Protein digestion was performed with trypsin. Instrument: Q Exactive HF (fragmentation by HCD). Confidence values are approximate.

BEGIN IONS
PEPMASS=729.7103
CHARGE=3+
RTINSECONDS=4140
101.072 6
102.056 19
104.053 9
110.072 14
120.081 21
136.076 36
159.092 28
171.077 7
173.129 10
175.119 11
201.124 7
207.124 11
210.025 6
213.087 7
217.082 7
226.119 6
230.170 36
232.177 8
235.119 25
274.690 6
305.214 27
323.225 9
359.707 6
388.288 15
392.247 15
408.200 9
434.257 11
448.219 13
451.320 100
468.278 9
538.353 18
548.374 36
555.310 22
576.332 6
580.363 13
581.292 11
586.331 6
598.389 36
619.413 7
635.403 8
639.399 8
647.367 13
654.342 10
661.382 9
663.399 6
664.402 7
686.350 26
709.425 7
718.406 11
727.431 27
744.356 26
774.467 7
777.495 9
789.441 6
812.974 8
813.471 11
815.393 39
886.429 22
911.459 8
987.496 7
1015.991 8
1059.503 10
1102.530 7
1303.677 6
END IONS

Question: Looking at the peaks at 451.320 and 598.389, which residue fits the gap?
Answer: Difference 147.069, in line with phenylalanine (F) (residue mass 147.068).

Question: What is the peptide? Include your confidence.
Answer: [TMTpro]-SYMEATDGTSIEFK[TMTpro]
ID confidence: near certain

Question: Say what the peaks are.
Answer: 451.32 y1, 598.39 y2, 727.43 y3, 392.25 b1, 555.31 b2, 686.35 b3, 815.39 b4, 886.43 b5, 709.43 y3-H2O, 102.06 imm. E, 104.05 imm. M, 120.08 imm. F, 136.08 imm. Y, 305.21 tag ion

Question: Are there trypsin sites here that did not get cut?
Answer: Count: 0.

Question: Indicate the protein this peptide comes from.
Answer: Probable alpha,alpha-trehalose-phosphate synthase [UDP-forming] 8 (TPS8, Q0WUI9), residues 686 to 699 (not unique: other genes encoding it, 3).

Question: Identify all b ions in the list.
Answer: b1, b2, b3, b4 and b5.

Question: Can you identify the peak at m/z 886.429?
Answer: m/z 886.429: b5, the first 5 residues (SYMEA), charge 1+.